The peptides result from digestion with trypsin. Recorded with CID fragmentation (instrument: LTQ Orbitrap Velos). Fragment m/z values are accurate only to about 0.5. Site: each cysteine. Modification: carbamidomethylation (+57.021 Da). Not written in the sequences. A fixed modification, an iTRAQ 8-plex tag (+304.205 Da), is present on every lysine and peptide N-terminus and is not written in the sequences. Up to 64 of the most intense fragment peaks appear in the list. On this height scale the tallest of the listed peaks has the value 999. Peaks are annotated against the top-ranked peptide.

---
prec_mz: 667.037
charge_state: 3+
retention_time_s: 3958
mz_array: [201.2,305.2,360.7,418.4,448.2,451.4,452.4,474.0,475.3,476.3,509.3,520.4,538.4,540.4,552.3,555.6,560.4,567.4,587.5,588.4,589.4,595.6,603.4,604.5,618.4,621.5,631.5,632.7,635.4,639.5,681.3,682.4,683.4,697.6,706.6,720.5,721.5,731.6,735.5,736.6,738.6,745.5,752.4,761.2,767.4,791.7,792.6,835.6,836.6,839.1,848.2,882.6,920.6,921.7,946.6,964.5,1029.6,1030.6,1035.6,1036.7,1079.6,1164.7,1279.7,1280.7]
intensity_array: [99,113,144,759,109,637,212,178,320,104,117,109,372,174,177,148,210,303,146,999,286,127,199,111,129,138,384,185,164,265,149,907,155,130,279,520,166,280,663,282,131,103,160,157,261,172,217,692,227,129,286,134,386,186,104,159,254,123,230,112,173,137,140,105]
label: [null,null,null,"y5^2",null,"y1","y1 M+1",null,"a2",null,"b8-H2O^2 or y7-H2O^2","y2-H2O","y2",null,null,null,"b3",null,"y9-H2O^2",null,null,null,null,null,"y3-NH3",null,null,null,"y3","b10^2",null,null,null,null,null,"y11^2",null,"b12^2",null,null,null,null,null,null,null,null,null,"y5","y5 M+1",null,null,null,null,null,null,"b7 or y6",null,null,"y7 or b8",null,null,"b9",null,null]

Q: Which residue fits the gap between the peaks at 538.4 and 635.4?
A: A residue mass of 97.1, that of proline (P), matches the observed gap of 97.0.

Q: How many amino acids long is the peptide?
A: 14 residues.

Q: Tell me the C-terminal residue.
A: Lysine (K).

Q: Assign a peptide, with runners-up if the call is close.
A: TPGTM[+15.9949]GVAEISPSK (0.99)

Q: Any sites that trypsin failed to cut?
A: No.

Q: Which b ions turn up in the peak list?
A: b3, b9, b10 and b12.

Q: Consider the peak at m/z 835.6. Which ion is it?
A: The ion y5 gives the peak at m/z 835.6; it corresponds to the last 5 residues (ISPSK), charge 1+.